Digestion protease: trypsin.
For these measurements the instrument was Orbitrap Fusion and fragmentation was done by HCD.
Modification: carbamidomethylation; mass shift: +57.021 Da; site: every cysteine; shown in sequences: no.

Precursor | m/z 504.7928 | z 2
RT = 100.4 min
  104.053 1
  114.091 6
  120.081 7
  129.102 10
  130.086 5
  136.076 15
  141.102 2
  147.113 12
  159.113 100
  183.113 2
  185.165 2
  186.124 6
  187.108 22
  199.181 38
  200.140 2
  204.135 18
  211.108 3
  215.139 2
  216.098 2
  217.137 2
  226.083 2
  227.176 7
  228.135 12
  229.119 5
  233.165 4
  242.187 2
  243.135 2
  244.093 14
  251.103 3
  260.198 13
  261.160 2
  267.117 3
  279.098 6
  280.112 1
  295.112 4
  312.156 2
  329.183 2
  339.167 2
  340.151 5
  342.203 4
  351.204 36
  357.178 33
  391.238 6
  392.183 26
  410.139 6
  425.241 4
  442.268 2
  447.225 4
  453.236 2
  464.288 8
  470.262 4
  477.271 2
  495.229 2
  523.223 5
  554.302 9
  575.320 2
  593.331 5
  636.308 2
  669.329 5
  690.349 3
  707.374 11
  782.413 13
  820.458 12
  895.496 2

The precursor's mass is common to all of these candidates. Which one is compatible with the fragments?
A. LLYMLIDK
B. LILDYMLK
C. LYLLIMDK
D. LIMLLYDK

Choice B, LILDYMLK. Number of matched b and y ions: 4 for A, 8 for B, 2 for C and 4 for D.

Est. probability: 0.99
Ions assigned: [(199.181, "a2"), (392.183, "int. LDY"), (136.076, "immonium Y"), (260.198, "y2"), (782.413, "y6"), (147.113, "y1"), (129.102, "y1-H2O"), (554.302, "y4"), (227.176, "b2"), (410.139, "int. DYM"), (391.238, "y3"), (523.223, "int. LDYM"), (669.329, "y5"), (130.086, "y1-NH3"), (342.203, "int. ILD"), (895.496, "y7"), (242.187, "y2-H2O"), (104.053, "immonium M")]
Another precursor seems to contribute: SVLNEIFGK (2+, m/z 503.78): b2 187.108, y2 204.135, y3 351.204, y4 464.288, y5 593.331, y6 707.374, y7 820.458